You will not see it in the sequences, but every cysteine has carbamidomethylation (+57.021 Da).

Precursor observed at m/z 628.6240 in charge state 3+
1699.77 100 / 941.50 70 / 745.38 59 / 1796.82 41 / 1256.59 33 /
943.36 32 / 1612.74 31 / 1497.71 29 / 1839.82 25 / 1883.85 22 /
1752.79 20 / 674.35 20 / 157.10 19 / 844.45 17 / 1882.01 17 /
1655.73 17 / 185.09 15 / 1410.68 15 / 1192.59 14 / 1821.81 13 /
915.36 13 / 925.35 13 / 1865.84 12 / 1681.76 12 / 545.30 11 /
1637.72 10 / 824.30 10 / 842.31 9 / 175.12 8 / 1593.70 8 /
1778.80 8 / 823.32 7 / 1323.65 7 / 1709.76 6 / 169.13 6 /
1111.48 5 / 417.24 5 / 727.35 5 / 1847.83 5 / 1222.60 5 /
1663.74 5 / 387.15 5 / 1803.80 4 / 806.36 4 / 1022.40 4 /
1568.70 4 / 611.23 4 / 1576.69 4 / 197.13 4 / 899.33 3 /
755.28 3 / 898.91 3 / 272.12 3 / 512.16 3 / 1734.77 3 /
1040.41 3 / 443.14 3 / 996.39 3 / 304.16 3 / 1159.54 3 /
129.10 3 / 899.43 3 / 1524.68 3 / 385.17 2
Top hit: unassigned
Neutral mass: 1882.850 Da

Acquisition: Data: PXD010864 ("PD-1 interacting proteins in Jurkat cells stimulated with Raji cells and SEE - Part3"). Derived from Homo sapiens. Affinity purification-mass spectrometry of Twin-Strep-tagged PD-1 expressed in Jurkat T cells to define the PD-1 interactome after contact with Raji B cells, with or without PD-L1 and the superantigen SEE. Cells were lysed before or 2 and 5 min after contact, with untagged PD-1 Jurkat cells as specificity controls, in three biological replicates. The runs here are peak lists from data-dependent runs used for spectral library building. Experimental condition: strain: Jurkat T cells with Raji B cells; material: cell lysate; extract: Strep-Tactin affinity purification of PD-1 complexes. The proteins had been digested by trypsin. These spectra were measured on Orbitrap Fusion Lumos. Processing: isotope clusters collapsed and converted to charge 1; other peaks left as measured.